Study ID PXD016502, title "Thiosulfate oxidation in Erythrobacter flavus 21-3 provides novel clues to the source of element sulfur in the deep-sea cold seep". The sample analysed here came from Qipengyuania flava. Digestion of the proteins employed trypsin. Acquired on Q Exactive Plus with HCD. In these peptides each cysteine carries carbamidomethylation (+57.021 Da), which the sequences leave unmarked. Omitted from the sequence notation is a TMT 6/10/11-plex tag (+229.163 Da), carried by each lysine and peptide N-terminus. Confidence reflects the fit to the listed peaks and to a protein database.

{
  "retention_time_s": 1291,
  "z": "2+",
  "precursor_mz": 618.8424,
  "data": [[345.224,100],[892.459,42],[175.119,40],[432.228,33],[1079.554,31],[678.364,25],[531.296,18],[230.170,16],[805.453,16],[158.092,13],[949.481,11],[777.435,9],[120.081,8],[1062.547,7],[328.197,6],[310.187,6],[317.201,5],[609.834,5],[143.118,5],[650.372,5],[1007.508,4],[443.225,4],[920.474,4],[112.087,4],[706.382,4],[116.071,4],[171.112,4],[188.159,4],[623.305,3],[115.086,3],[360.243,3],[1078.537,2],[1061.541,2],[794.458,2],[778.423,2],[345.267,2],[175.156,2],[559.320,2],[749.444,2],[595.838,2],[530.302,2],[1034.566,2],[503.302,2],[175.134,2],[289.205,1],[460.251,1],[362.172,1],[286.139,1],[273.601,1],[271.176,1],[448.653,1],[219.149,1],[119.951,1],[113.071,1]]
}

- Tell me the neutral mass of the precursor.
  1235.670 Da, from (m/z − 1.00728) × 2.

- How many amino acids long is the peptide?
  Number of residues: 9.

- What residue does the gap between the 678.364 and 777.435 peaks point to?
  A gap of 99.071 fits valine (V), residue mass 99.068.

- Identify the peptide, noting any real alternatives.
  SDVFVDGLR (99%)

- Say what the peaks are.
  112.087 R-NH3 immonium | 120.081 F immonium | 143.118 int. GL-CO | 158.092 y1-NH3 | 171.112 int. GL | 175.119 y1 | 230.170 whole tag | 271.176 y2-NH3 | 286.139 int. DGL | 289.205 a1 | 317.201 b1 | 328.197 y3-NH3 | 345.224 y3 | 362.172 int. DVF | 432.228 b2 | 443.225 y4-NH3 | 460.251 y4 | 503.302 a3 | 531.296 b3 | 559.320 y5 | 609.834 precursor-H2O^2+ | 650.372 a4 | 678.364 b4 | 706.382 y6 | 777.435 b5 | 805.453 y7 | 892.459 b6 | 920.474 y8 | 949.481 b7